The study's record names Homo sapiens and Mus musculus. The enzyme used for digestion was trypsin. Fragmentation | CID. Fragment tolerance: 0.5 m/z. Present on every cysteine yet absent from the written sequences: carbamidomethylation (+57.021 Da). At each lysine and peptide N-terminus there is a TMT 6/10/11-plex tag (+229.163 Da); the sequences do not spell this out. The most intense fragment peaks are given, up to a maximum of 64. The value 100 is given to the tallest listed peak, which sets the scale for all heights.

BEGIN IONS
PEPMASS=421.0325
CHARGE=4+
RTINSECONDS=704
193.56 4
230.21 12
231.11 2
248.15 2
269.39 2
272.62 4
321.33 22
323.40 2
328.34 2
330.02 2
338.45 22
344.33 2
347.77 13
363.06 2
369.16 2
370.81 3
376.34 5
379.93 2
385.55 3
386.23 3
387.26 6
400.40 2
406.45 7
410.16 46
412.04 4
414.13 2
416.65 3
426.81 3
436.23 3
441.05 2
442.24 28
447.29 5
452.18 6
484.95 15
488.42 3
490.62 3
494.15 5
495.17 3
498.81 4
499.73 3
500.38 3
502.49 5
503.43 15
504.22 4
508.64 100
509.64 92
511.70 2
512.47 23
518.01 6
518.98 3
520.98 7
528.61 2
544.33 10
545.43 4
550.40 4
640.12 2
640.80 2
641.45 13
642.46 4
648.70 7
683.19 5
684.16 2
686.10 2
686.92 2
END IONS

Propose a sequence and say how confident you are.
RPVTKPPAK (0.99)

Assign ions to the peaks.
321.33 → y4^2+
347.77 → b5^3+
641.45 → y4
544.33 → y3
376.34 → y1
447.29 → y2
642.46 → y4 isotope
545.43 → y3 isotope
386.23 → b1

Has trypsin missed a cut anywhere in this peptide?
Missed cleavages: none.

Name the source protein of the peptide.
HECT domain E3 ubiquitin protein ligase 4 (Hectd4, E9Q2E4, Mus musculus), residues 3772 to 3780.

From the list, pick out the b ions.
b1 and b5.